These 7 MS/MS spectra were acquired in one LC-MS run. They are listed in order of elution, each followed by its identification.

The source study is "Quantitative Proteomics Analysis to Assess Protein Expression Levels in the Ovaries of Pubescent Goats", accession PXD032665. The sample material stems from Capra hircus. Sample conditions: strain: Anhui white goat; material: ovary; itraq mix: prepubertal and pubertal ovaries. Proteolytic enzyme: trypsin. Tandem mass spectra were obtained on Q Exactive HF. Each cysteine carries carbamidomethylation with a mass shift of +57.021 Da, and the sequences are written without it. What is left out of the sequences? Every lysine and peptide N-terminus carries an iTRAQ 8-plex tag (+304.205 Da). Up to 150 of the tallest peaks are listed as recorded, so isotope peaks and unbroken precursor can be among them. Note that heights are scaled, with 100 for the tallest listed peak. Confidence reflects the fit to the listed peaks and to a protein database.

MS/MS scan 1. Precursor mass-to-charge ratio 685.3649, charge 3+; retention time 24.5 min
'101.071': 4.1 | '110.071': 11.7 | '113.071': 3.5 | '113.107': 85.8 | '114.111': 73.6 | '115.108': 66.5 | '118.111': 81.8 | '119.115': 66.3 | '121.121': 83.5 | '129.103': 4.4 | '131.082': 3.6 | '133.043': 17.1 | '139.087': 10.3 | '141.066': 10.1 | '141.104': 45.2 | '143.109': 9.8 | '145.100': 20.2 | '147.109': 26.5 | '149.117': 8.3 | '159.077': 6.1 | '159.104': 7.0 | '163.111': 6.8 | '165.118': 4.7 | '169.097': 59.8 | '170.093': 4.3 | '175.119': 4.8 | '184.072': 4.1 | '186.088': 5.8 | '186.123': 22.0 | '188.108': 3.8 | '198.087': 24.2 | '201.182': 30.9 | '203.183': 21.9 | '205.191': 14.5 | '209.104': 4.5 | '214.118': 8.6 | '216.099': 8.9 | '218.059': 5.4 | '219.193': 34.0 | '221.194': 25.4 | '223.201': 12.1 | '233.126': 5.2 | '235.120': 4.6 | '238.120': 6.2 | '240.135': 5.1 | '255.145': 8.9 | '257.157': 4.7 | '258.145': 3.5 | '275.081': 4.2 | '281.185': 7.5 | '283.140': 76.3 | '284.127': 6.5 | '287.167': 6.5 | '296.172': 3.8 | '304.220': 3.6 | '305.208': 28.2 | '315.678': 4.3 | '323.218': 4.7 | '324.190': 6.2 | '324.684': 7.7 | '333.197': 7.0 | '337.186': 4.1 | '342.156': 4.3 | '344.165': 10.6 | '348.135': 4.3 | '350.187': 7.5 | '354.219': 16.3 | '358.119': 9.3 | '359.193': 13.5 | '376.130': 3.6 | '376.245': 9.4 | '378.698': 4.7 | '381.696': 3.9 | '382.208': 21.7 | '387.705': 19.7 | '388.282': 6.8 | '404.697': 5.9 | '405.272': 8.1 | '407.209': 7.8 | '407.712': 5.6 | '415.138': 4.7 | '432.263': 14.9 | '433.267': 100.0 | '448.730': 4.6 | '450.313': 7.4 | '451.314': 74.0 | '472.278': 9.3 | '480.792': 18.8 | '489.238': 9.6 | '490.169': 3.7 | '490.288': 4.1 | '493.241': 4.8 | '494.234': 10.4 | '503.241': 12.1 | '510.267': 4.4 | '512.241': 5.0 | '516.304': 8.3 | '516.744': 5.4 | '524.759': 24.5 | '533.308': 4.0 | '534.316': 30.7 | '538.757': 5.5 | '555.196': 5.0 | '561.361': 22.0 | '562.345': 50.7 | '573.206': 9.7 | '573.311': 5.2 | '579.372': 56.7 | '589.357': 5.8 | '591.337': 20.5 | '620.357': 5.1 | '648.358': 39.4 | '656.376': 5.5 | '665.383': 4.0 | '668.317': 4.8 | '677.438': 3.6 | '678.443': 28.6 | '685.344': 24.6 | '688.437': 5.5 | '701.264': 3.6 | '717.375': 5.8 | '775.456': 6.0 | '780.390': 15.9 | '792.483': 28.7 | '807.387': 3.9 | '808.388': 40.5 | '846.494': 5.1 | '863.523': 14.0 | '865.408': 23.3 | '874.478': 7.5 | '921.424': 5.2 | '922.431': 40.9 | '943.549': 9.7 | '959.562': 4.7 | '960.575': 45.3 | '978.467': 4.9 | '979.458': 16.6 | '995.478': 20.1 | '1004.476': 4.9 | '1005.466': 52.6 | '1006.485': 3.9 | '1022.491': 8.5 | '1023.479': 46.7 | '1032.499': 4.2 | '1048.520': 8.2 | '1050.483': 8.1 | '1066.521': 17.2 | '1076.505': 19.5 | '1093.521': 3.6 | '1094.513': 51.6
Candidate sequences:
#1 QTGGCGGTAPANVQK 0.99
Fragment ions:
101.07: Q immonium
113.11: reporter ion
114.11: reporter ion
115.11: reporter ion
118.11: reporter ion
119.12: reporter ion
121.12: reporter ion
131.08: internal TG-CO
133.04: C(cam) immonium
141.07: internal TG-H2O
159.08: internal TG
169.10: internal AP
186.09: internal AN
186.12: internal NV-CO
198.09: internal TGG-H2O
214.12: internal NV
216.10: internal TGG
218.06: internal GC
240.14: internal APA
275.08: internal GGC
283.14: internal PAN
382.21: internal PANV
405.27: a_1
432.26: y_5++
433.27: b_1
451.31: y_1
472.28: y_6-NH3++
480.79: y_6++
510.27: internal PANVQ
516.30: y_7++
534.32: b_2
561.36: y_2-H2O
562.35: y_2-NH3
579.37: y_2
591.34: b_3
648.36: b_4
678.44: y_3
775.46: y_4-NH3
780.39: a_5
792.48: y_4
808.39: b_5
846.49: y_5-NH3
863.52: y_5
865.41: b_6
922.43: b_7
943.55: y_6-NH3
960.58: y_6
995.48: a_8
1005.47: b_8-H2O
1023.48: b_8
1066.52: a_9
1076.51: b_9-H2O
1094.51: b_9

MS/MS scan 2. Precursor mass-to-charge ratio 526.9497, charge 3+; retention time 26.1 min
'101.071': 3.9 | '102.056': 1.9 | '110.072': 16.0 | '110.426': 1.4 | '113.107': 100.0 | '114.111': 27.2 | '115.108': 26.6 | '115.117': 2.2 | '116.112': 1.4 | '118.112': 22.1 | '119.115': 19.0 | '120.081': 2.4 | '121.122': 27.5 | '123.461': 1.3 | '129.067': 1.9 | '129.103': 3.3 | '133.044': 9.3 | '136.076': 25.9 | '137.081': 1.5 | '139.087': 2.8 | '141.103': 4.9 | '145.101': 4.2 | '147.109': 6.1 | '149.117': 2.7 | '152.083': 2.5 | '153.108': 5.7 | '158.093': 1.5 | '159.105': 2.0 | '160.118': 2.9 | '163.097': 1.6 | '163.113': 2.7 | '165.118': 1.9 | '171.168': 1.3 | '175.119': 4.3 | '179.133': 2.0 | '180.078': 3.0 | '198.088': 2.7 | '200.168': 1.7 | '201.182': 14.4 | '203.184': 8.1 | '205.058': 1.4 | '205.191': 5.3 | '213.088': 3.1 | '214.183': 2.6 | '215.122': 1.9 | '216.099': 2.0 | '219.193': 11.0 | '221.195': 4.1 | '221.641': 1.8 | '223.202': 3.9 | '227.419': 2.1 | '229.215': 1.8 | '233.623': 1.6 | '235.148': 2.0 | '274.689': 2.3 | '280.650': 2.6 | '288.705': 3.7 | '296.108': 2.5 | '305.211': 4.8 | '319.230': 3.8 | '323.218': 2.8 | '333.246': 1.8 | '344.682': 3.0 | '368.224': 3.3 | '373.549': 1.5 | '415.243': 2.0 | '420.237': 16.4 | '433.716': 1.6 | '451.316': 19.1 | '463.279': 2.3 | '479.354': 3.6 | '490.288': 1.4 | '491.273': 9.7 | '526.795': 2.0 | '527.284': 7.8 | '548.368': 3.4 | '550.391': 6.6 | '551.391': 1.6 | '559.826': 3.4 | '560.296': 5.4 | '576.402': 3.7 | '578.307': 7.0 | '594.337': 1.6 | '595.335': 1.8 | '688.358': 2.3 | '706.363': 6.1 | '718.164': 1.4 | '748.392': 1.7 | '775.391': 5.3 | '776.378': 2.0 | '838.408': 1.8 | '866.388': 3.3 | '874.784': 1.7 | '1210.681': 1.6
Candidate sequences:
#1 DASQCYVK 0.99
Fragment ions:
101.07: Q immonium
113.11: reporter ion
114.11: reporter ion
115.11: reporter ion
115.12: reporter ion
116.11: reporter ion
118.11: reporter ion
119.12: reporter ion
121.12: reporter ion
133.04: C(cam) immonium
136.08: Y immonium
137.08: Y immonium iso1
305.21: cleaved tag
420.24: b_1
451.32: y_1
463.28: a_2
491.27: b_2
560.30: b_3-H2O
578.31: b_3
688.36: b_4-H2O
706.36: b_4
866.39: b_5

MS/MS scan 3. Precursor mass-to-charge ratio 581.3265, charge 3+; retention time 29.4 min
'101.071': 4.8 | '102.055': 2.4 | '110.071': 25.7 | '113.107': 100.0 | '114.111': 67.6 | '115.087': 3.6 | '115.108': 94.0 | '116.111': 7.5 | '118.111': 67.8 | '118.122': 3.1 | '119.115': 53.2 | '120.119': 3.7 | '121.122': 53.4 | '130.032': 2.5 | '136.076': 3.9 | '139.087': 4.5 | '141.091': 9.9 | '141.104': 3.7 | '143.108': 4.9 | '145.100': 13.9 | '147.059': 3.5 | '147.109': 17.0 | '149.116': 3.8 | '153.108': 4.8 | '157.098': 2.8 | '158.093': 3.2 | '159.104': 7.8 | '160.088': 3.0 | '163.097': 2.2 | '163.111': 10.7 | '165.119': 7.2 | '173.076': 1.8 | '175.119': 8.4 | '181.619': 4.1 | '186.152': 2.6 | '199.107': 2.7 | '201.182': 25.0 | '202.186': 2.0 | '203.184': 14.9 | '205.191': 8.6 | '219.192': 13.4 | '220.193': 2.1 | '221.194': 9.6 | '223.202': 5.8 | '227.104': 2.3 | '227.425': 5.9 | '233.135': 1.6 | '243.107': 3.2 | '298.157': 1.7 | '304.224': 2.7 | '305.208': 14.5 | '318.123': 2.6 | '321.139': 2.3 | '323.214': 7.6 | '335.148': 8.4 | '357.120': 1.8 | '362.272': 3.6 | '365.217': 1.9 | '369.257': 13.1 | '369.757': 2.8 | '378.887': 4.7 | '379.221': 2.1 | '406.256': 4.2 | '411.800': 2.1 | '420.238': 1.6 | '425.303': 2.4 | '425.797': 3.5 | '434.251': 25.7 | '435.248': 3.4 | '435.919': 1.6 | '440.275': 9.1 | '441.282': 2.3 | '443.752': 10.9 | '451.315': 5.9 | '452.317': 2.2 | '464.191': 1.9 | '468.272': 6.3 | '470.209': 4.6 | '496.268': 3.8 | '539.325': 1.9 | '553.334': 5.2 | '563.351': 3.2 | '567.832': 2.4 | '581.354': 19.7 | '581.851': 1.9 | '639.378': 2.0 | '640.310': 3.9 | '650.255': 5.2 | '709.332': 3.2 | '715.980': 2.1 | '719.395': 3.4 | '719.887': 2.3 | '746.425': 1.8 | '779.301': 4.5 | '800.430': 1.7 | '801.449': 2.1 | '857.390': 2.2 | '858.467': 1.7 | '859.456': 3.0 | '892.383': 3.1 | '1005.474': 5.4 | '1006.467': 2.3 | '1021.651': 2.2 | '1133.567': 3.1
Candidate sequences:
#1 KLLEGEECR 0.90
Fragment ions:
102.06: E immonium
113.11: reporter ion
114.11: reporter ion
115.11: reporter ion
116.11: reporter ion
118.11: reporter ion
118.12: reporter ion
119.12: reporter ion
120.12: reporter ion
121.12: reporter ion
158.09: y_1-NH3
175.12: y_1
318.12: y_2-NH3
335.15: y_2
369.26: b_1++
369.76: b_1++ iso1
425.80: b_2++
464.19: y_3
650.26: y_5
779.30: y_6
892.38: y_7
1005.47: y_8

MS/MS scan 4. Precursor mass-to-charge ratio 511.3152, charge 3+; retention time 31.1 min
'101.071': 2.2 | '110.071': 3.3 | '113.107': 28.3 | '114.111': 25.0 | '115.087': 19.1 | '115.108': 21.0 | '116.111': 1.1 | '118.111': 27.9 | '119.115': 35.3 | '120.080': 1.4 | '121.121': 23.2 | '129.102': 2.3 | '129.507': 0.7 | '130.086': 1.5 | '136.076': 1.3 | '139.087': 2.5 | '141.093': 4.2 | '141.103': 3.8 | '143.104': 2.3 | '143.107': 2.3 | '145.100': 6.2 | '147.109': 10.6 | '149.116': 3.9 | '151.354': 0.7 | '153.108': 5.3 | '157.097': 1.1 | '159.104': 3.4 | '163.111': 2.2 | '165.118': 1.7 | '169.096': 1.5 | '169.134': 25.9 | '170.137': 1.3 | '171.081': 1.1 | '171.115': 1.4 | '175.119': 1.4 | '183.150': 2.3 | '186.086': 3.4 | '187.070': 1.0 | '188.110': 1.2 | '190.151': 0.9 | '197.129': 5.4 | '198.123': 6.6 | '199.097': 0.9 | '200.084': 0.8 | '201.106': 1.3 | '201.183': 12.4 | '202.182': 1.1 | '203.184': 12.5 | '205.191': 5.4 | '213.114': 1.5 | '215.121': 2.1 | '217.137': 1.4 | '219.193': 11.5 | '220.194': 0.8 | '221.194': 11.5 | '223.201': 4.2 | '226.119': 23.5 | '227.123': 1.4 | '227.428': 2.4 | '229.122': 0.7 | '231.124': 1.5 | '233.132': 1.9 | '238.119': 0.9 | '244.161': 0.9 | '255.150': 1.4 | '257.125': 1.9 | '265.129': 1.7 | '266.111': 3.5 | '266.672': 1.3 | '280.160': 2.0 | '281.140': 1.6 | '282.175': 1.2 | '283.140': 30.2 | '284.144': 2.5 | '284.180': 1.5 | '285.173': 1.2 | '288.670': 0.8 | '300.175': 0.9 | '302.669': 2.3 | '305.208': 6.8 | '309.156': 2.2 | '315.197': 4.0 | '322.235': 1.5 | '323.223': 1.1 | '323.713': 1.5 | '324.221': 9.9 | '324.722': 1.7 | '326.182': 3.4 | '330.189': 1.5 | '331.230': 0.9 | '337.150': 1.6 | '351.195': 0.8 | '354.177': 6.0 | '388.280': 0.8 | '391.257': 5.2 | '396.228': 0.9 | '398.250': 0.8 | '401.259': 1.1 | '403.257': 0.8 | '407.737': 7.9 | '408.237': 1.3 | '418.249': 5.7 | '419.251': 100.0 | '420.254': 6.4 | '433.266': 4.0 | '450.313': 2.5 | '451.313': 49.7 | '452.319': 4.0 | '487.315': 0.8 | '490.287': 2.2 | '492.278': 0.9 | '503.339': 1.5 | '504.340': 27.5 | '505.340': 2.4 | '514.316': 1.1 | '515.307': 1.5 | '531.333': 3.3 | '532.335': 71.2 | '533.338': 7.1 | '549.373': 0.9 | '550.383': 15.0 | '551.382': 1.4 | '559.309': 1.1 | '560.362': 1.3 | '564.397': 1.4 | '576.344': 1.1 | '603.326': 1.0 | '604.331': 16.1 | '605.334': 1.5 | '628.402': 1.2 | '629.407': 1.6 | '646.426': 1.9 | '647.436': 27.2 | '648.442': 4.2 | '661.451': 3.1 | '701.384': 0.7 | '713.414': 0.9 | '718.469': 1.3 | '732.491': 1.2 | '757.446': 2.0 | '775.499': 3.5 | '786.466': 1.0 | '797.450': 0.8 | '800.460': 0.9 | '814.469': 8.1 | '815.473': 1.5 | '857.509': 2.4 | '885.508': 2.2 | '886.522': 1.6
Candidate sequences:
#1 NIPQGAPVK 0.99
Fragment ions:
101.07: Q immonium
113.11: reporter ion
114.11: reporter ion
115.11: reporter ion
116.11: reporter ion
118.11: reporter ion
119.12: reporter ion
121.12: reporter ion
141.10: internal AP-CO
169.10: internal AP
169.13: internal PV-CO
170.14: internal PV-CO iso1
186.09: internal QG
197.13: internal PV
198.12: internal PQ-CO
226.12: internal PQ
227.12: internal PQ iso1
283.14: internal PQG
284.14: internal PQG iso1
305.21: cleaved tag
324.22: y_3++
324.72: y_3++ iso1
354.18: internal PQGA
391.26: a_1
419.25: b_1
420.25: b_1 iso1
451.31: y_1
452.32: y_1 iso1
504.34: a_2
505.34: a_2 iso1
515.31: b_2-NH3
532.34: b_2
533.34: b_2 iso1
550.38: y_2
551.38: y_2 iso1
647.44: y_3
648.44: y_3 iso1
718.47: y_4
757.45: b_4
775.50: y_5
797.45: b_5-NH3
814.47: b_5
815.47: b_5 iso1
857.51: a_6
885.51: b_6
886.52: y_6-NH3

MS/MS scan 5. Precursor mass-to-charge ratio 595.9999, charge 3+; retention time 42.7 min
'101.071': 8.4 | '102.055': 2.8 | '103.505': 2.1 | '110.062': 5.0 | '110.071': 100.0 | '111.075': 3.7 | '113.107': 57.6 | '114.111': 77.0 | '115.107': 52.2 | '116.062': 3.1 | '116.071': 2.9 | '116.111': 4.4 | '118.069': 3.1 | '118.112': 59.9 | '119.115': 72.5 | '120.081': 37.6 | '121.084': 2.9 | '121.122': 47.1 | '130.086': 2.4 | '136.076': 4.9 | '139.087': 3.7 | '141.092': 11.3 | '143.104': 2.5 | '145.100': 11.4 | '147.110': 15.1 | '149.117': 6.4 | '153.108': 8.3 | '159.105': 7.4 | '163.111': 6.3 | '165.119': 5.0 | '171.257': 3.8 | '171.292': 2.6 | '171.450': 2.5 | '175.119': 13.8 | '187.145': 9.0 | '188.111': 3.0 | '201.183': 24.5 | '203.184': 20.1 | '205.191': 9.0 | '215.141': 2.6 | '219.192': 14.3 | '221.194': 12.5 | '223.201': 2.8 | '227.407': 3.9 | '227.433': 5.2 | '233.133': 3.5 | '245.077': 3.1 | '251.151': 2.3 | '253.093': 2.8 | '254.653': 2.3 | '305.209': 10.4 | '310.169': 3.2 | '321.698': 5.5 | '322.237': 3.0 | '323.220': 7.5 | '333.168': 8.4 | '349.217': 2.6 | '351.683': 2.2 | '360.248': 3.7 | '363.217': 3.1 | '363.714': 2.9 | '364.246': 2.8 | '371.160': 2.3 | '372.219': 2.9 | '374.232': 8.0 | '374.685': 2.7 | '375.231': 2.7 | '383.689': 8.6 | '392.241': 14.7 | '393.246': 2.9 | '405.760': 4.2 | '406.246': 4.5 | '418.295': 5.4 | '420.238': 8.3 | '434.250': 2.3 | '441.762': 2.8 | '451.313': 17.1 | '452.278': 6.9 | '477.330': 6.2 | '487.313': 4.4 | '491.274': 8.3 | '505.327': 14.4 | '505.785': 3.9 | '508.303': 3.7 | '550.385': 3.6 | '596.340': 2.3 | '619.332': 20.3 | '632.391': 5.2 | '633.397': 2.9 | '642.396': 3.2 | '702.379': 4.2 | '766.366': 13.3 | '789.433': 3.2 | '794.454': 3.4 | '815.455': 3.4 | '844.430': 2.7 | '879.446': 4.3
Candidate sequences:
#1 DAQM(+15.99)LIEDVK 0.99
Fragment ions:
101.07: Q immonium
102.06: E immonium
113.11: reporter ion
114.11: reporter ion
115.11: reporter ion
116.11: reporter ion
118.11: reporter ion
119.12: reporter ion
121.12: reporter ion
305.21: cleaved tag
392.24: a_1
393.25: a_1 iso1
420.24: b_1
451.31: y_1
491.27: b_2
550.39: y_2
619.33: b_3
766.37: b_4
794.45: y_4
815.46: b_5-CH4SO
879.45: b_5

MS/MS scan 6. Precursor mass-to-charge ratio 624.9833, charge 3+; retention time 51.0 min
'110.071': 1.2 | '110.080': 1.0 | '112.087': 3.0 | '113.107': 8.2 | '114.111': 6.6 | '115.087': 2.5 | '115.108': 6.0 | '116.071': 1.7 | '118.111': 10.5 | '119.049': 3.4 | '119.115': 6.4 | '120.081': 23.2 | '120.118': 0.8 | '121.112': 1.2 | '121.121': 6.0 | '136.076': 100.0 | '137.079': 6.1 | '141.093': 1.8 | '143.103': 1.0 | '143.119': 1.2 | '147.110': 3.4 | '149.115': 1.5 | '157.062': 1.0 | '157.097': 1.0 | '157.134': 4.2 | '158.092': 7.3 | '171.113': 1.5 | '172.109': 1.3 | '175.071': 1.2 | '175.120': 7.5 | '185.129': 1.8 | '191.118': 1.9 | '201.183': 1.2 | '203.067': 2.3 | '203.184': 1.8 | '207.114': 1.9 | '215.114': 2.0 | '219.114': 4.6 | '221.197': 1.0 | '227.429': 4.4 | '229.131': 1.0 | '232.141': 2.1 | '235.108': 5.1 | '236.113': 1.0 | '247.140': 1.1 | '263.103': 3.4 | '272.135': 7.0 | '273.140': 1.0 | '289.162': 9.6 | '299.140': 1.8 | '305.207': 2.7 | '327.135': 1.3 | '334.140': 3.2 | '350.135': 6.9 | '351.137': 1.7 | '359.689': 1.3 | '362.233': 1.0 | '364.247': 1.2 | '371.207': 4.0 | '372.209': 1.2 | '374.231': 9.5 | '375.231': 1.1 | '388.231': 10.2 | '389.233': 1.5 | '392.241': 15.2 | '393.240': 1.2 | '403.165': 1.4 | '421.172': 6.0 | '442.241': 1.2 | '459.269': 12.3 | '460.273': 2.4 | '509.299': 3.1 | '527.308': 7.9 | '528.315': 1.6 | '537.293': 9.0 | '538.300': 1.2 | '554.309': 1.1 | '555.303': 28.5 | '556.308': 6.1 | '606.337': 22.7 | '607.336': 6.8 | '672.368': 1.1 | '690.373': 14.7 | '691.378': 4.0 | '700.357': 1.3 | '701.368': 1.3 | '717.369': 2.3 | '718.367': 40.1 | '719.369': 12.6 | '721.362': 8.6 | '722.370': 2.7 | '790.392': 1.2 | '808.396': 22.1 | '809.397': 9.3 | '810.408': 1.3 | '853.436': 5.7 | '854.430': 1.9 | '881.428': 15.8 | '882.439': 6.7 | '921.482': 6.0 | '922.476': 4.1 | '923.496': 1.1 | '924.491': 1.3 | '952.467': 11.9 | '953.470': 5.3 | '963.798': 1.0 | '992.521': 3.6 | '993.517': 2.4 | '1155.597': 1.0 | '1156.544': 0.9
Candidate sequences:
#1 SYYYAISDFAVGGR 0.99
Fragment ions:
112.09: R-NH3 immonium
113.11: reporter ion
114.11: reporter ion
115.11: reporter ion
118.11: reporter ion
119.12: reporter ion
120.12: reporter ion
121.11: reporter ion
121.12: reporter ion
136.08: Y immonium
137.08: Y immonium iso1
143.12: internal AV-CO
157.10: internal VG
157.13: internal AI-CO
158.09: y_1-NH3
171.11: internal AV
175.07: internal SD-CO
175.12: y_1
185.13: internal AI
191.12: internal FA-CO
203.07: internal SD
207.11: internal YA-CO
215.11: y_2-NH3
219.11: internal FA
232.14: y_2
235.11: internal YA
236.11: internal YA iso1
263.10: internal DF
272.14: y_3-NH3
273.14: y_3-NH3 iso1
289.16: y_3
299.14: internal YY-CO
327.14: internal YY
334.14: internal DFA
350.14: internal SDF
351.14: internal SDF iso1
364.25: a_1
371.21: y_4-NH3
372.21: y_4-NH3 iso1
388.23: y_4
389.23: y_4 iso1
392.24: b_1
421.17: internal SDFA
442.24: y_5-NH3
459.27: y_5
460.27: y_5 iso1
527.31: a_2
528.32: a_2 iso1
537.29: b_2-H2O
538.30: b_2-H2O iso1
555.30: b_2
556.31: b_2 iso1
606.34: y_6
607.34: y_6 iso1
690.37: a_3
691.38: a_3 iso1
700.36: b_3-H2O
718.37: b_3
719.37: b_3 iso1
721.36: y_7
722.37: y_7 iso1
790.39: y_8-H2O
808.40: y_8
809.40: y_8 iso1
853.44: a_4
881.43: b_4
882.44: b_4 iso1
921.48: y_9
952.47: b_5
953.47: b_5 iso1
992.52: y_10
993.52: y_10 iso1
1155.60: y_11

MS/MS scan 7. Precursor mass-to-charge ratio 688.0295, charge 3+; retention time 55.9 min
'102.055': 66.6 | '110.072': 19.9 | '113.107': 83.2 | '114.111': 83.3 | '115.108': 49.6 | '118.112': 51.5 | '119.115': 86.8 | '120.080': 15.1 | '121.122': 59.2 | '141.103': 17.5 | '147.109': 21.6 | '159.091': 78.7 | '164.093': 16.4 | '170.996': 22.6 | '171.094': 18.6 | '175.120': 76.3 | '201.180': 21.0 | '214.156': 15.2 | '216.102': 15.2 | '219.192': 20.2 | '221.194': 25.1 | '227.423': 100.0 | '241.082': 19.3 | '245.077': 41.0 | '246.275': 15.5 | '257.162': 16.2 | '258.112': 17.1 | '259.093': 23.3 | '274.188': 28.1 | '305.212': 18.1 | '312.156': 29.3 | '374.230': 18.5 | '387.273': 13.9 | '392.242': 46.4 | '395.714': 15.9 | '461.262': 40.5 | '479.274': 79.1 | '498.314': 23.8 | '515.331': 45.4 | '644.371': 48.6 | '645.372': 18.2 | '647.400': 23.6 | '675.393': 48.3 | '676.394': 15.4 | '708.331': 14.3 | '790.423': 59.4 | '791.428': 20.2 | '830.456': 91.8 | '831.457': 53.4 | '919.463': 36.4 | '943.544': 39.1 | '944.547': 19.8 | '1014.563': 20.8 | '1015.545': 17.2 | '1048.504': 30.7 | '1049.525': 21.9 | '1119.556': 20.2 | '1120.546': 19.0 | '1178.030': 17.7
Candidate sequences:
#1 SSPVDEEALWEQLVR 0.99
Fragment ions:
102.06: E immonium
113.11: reporter ion
114.11: reporter ion
115.11: reporter ion
118.11: reporter ion
119.12: reporter ion
121.12: reporter ion
159.09: W immonium
175.12: y_1
241.08: internal EE-H2O
245.08: internal DE
257.16: y_2-NH3
259.09: internal EE
274.19: y_2
305.21: cleaved tag
312.16: internal PVD
387.27: y_3
392.24: b_1
461.26: b_2-H2O
479.27: b_2
515.33: y_4
644.37: y_5
645.37: y_5 iso1
647.40: a_4
675.39: b_4
676.39: b_4 iso1
790.42: b_5
791.43: b_5 iso1
830.46: y_6
831.46: y_6 iso1
919.46: b_6
943.54: y_7
944.55: y_7 iso1
1014.56: y_8
1048.50: b_7
1119.56: b_8